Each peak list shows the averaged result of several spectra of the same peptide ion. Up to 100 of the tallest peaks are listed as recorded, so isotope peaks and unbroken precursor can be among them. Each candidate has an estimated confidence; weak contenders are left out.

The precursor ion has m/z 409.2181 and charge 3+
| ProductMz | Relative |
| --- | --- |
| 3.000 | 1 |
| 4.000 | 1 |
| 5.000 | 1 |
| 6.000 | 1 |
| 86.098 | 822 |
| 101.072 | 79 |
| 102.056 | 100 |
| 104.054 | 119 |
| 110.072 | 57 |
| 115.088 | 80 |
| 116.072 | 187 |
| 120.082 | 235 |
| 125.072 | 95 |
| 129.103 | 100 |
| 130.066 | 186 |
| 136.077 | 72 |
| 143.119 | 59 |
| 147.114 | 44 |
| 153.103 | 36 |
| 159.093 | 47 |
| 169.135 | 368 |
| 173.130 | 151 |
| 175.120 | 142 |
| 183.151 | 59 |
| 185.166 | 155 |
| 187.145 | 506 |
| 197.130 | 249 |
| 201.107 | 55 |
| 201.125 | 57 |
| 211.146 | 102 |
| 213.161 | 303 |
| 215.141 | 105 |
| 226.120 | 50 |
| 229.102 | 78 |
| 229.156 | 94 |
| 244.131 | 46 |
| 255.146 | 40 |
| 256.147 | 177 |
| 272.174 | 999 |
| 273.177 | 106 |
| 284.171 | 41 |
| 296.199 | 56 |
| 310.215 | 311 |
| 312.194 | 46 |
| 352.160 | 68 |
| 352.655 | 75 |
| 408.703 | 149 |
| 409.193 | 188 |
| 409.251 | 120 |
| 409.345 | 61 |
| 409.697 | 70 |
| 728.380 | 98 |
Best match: TLPWPMLDPR
Estimated confidence: 99%
Elemental formula: C57H88N14O14S; Share of listed intensity explained: 48%; Bond coverage: 5 of 9; Protein match: tRNA (cytidine/uridine-2'-O-)-methyltransferase TrmJ (trmJ, P0AE01); Protein positions: 85-94; Species: Escherichia coli; Order not shown by the fragments: T1-L2, P5-D8
Fragment annotation:
mz,ion
86.098,immonium L/I
104.054,immonium M
159.093,immonium W
175.120,y1
183.151,internal-LP-CO
187.145,a2
197.130,b2-H2O
201.107,internal-PM-CO
211.146,internal-LP
215.141,b2
229.102,internal-PM
255.146,y2-NH3
272.174,y2
273.177,y2 iso1
312.194,b3
728.380,y6

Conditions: Organism of origin: Escherichia coli. Precursors were fragmented using HCD.